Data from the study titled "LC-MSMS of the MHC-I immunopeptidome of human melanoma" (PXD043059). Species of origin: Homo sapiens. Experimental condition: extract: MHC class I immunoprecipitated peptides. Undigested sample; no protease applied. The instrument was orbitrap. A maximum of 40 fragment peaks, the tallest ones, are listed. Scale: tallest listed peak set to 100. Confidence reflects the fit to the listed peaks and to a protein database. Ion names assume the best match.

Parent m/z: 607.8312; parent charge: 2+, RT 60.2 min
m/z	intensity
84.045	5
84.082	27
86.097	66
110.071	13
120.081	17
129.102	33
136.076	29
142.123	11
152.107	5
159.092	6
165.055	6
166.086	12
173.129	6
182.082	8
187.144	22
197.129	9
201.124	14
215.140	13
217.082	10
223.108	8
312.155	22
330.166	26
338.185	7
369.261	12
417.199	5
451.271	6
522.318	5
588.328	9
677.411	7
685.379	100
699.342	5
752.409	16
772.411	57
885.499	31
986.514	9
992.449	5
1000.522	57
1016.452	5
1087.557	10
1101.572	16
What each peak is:
ion	m/z
y1 +Y	182.082
y2 +R	338.185
y3 +L	451.271
y4 +H	588.328
y5 +P	685.379
y6 +S	772.411
y7 +L	885.499
y8 +D	1000.522
y9 +T	1101.572
b2 +LT	215.140
b3 +D	330.166
b2-18	197.129
b3-18	312.155
a2	187.144
LS-28 internal	173.129
LS internal	201.124
TD internal	217.082
TDLS internal	417.199
Imm-L/I	86.097
Imm-H	110.071
Imm-Y	136.076
Rank 1: LTDLSPHLRY
Match confidence: secure
PTMs: none
Theoretical neutral mass: 1213.6455 Da
Bond coverage: 9 of 9
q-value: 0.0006
Protein: Neural cell adhesion molecule L1 (L1CAM, P32004)
Precursor neutral mass: 1213.648 Da